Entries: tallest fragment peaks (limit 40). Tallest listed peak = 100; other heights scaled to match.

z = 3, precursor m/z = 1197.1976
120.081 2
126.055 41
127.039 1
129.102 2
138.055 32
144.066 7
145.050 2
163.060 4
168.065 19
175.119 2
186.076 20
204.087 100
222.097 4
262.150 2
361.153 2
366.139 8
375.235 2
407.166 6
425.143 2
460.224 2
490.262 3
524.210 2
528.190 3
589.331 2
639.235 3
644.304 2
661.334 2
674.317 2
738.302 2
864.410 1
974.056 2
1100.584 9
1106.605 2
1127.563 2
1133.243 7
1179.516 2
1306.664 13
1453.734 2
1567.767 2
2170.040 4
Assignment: none found

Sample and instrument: The proteins underwent trypsin digestion. Measurements were performed with Orbitrap Exploris 480 as the instrument.